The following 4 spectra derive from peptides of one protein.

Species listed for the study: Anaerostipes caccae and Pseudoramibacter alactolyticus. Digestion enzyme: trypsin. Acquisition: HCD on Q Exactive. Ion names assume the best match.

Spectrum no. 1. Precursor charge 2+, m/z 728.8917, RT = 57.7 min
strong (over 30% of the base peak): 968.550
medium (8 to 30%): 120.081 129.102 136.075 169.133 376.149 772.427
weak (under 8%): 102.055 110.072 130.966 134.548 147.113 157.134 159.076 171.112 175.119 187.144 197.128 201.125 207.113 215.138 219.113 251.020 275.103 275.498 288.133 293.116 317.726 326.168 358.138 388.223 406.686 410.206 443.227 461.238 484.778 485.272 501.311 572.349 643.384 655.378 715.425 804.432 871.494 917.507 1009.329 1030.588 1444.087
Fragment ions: 175.119 -> y1, 388.223 -> y4, 501.311 -> y5, 572.349 -> y6, 643.384 -> y7, 772.427 -> y8, 871.494 -> y9, 968.550 -> y10, 484.778 -> y10++, 275.103 -> b2, 376.149 -> b3, 358.138 -> b3-H2O, 169.133 -> internal PV-CO, 187.144 -> internal TI-CO, 197.128 -> internal PV, 215.138 -> internal TI, 326.168 -> internal PVE, 102.055 -> imm. E, 136.075 -> imm. Y
Best match: [-17.0265]-QYTIPVEAALAAAR
ID confidence: 99%

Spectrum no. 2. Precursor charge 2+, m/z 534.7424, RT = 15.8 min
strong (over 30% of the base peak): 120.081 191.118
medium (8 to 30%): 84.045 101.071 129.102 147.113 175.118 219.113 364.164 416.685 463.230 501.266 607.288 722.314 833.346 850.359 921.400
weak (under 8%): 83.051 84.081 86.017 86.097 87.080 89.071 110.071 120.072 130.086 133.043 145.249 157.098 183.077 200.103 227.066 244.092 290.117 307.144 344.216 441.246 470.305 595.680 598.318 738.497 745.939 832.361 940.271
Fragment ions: 147.113 -> y1, 307.144 -> y2, 364.164 -> y3, 463.230 -> y4, 607.288 -> y6, 722.314 -> y7, 850.359 -> y8, 921.400 -> y9, 219.113 -> b2, 129.102 -> y1-H2O, 130.086 -> y1-NH3, 290.117 -> y2-NH3, 832.361 -> y8-H2O, 833.346 -> y8-NH3, 416.685 -> y8-H2O++, 191.118 -> a2, 157.098 -> internal VG, 200.103 -> internal AQ, 244.092 -> internal QD, 84.045 -> imm. Q-NH3, 84.081 -> imm. K-NH3, 101.071 -> imm. Q, 120.081 -> imm. F, 133.043 -> imm. C(cam)
Best match: FAQDGSVGC[+57.0215]K
ID confidence: 99%

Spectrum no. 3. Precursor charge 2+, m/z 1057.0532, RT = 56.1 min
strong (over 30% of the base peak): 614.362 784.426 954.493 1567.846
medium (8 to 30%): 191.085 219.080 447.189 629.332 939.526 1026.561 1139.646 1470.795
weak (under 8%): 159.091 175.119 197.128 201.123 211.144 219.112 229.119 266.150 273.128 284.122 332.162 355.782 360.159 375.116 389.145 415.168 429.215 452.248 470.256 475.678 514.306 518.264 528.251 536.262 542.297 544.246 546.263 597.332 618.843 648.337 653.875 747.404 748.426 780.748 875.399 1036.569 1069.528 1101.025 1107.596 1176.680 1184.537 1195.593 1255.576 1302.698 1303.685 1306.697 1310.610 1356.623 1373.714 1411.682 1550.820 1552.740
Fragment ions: 175.119 -> y1, 614.362 -> y5, 939.526 -> y8, 1026.561 -> y9, 1139.646 -> y10, 1302.698 -> y11, 1470.795 -> y13, 1567.846 -> y14, 784.426 -> y14++, 219.080 -> b2, 332.162 -> b3, 447.189 -> b4, 546.263 -> b5, 597.332 -> y5-NH3, 1550.820 -> y14-NH3, 528.251 -> b5-H2O, 191.085 -> a2, 518.264 -> a5, 197.128 -> internal VP, 201.123 -> internal LS, 211.144 -> internal PL, 229.119 -> internal LD, 266.150 -> internal PPA, 360.159 -> internal MLD, 429.215 -> internal PPAY, 542.297 -> internal PPAYL, 629.332 -> internal PPAYLS
Best match: SMLDVPPAYLSPLDPQTLR
ID confidence: 99%

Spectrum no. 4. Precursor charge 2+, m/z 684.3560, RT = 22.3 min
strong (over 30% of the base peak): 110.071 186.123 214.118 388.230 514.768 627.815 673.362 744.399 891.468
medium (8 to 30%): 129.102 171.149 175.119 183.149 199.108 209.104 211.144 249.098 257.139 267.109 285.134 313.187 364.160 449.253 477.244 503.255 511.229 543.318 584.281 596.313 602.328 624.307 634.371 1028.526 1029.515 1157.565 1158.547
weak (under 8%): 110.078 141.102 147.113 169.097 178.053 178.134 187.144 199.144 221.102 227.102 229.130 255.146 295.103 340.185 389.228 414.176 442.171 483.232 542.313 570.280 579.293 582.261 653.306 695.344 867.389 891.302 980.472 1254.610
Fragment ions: 175.119 -> y1, 388.230 -> y4, 503.255 -> y5, 602.328 -> y6, 673.362 -> y7, 744.399 -> y8, 891.468 -> y9, 1028.526 -> y10, 514.768 -> y10++, 1157.565 -> y11, 579.293 -> y11++, 1254.610 -> y12, 627.815 -> y12++, 211.144 -> b2, 340.185 -> b3, 477.244 -> b4, 624.307 -> b5, 695.344 -> b6, 980.472 -> b9, 229.130 -> y2-NH3, 570.280 -> y11-H2O++, 183.149 -> a2, 449.253 -> a4, 199.108 -> internal PE-CO, 214.118 -> internal AAA, 227.102 -> internal PE, 249.098 -> internal EH-H2O, 257.139 -> internal HF-CO, 267.109 -> internal EH, 285.134 -> internal HF, 364.160 -> internal PEH, 414.176 -> internal EHF, 511.229 -> internal PEHF, 653.306 -> internal PEHFAA, 110.071 -> imm. H
Best match: IPEHFAAVDAAAR
ID confidence: 99%

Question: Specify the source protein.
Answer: Meso-diaminopimelate D-dehydrogenase (HMP0721_2253, E6MJR8, Pseudoramibacter alactolyticus).

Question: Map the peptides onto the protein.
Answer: IPEHFAAVDAAAR (99-111), QYTIPVEAALAAAR (171-184), FAQDGSVGCK (299-308), SMLDVPPAYLSPLDPQTLR (309-327).

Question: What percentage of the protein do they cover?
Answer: 56 of its 331 residues (17%).